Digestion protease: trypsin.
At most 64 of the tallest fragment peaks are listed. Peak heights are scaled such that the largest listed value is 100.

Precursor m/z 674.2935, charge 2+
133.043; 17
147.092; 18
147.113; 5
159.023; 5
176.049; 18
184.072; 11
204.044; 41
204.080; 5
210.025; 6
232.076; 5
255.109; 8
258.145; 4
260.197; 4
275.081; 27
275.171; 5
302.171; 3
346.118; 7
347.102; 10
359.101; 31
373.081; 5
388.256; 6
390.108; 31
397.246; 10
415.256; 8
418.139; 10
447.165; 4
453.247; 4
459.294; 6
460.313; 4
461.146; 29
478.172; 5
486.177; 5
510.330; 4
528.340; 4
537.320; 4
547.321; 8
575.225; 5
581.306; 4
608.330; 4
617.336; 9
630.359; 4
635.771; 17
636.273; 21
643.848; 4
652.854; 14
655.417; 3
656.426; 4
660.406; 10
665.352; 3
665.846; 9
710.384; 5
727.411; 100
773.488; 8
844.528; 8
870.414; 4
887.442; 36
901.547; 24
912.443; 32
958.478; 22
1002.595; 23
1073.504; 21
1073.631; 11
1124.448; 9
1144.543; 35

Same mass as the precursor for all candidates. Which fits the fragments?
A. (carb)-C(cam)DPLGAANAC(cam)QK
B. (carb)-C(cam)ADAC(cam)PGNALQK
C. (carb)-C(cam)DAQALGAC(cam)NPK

Option B. Matched b and y ions: 4 for A, 14 for B and 5 for C.

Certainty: fairly high, 90%
Annotation: 133.043 Imm-C(cam); 147.113 y1+; 176.049 a1+; 204.044 b1+; 204.080 int AC(cam)-CO; 232.076 int AC(cam); 258.145 y2-NH3+; 275.081 b2+; 275.171 y2+; 347.102 int DAC(cam); 388.256 y3+; 390.108 b3+; 418.139 int ADAC(cam); 453.247 int PGNAL; 459.294 y4+; 461.146 b4+; 581.306 int PGNALQ; 630.359 y6+; 710.384 y7-NH3+; 727.411 y7+; 870.414 y8-NH3+; 887.442 y8+; 958.478 y9+; 1073.504 y10+; 1144.543 y11+